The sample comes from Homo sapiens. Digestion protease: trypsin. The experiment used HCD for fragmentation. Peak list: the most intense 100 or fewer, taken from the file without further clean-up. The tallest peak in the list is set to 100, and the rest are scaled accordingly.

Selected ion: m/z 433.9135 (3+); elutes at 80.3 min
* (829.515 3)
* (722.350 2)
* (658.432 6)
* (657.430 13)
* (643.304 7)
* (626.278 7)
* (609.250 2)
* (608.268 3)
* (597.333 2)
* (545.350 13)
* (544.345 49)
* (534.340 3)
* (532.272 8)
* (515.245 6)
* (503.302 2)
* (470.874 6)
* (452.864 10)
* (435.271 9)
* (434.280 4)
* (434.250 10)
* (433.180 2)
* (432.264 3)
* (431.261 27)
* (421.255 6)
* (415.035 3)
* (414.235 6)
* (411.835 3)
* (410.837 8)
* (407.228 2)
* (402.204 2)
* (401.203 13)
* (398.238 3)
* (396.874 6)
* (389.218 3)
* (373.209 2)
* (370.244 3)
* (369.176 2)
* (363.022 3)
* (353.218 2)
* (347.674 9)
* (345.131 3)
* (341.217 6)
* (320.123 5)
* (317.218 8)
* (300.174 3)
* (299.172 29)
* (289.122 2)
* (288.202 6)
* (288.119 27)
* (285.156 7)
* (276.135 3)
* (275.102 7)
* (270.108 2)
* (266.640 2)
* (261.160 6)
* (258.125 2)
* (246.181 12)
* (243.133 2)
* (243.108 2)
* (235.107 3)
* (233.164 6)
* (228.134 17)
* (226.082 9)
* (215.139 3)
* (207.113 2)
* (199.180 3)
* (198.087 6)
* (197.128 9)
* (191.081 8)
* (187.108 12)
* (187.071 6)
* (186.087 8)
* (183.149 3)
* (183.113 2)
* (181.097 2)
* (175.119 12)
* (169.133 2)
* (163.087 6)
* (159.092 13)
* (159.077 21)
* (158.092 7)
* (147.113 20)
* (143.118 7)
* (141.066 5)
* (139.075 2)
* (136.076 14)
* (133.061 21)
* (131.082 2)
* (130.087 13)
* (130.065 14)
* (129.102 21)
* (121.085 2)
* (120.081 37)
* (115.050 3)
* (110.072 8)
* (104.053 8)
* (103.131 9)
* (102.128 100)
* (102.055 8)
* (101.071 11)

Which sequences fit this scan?
TGELNQLLNAVK
ID confidence: 0.99

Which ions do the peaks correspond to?
y1 (147.113) | y2 (246.181) | y3 (317.218) | y4 (431.261) | y5 (544.345) | y6 (657.430) | b2 (159.077) | b3 (288.119) | b4 (401.203) | b5 (515.245) | b6 (643.304) | y1-H2O (129.102) | y1-NH3 (130.087) | y4-NH3 (414.235) | b2-H2O (141.066) | b3-H2O (270.108) | b6-NH3 (626.278) | a2 (131.082) | a4 (373.209) | int(NAV) (285.156) | int(LNA) (299.172) | int(LLN) (341.217) | int(LNAV) (398.238) | Q immonium (101.071) | E immonium (102.055) | b3 isotope (289.122) | int(LNA) isotope (300.174) | b4 isotope (402.204) | y4 isotope (432.264) | y5 isotope (545.350) | y6 isotope (658.432)

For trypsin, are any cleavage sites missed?
Missed cleavages: none.

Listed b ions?
b2, b3, b4, b5 and b6.